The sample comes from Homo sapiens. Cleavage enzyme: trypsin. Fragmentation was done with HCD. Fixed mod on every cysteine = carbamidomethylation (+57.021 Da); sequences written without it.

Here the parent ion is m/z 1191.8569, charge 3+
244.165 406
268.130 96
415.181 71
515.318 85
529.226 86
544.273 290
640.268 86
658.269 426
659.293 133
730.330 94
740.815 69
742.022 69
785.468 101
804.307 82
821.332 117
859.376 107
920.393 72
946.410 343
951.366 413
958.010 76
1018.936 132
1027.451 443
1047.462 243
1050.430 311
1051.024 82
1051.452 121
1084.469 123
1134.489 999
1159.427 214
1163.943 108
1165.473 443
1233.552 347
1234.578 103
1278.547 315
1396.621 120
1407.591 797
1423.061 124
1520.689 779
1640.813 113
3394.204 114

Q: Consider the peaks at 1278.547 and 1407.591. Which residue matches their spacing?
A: They sit 129.044 apart, and that matches glutamate (E) (residue mass 129.043).

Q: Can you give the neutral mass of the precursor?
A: 3572.549 Da, calculated as (m/z − 1.00728) × 3.

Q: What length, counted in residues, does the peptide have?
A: Residues: 33.

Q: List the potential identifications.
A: [Gln->pyro-Glu]-QEVESHEEVDLELPSTENEYVSTSEADGGGEPK - near certain, 99%

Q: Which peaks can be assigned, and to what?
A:
- 244.17: y_2
- 415.18: internal PSTE
- 529.23: internal PSTEN
- 544.27: y_6
- 658.27: internal PSTENE
- 659.29: y_7
- 730.33: y_8
- 804.31: b_7-H2O
- 859.38: y_9
- 946.41: y_10
- 951.37: b_8
- 1018.94: y_20-NH3++
- 1027.45: y_20++
- 1047.46: y_11
- 1050.43: b_9
- 1134.49: y_12
- 1165.47: b_10
- 1233.55: y_13
- 1278.55: b_11
- 1396.62: y_14
- 1407.59: b_12
- 1520.69: b_13

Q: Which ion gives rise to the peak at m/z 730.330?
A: At m/z 730.330 the ion is y_8, which denotes the last 8 residues (ADGGGEPK), charge 1+.

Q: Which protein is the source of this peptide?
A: WW domain-binding protein 4 (WBP4, O75554), residues 302 to 334.

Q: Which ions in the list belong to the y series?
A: y2, y6, y7, y8, y9, y10, y11, y12, y13, y14 and y20.

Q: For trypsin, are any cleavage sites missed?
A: Missed sites: 0.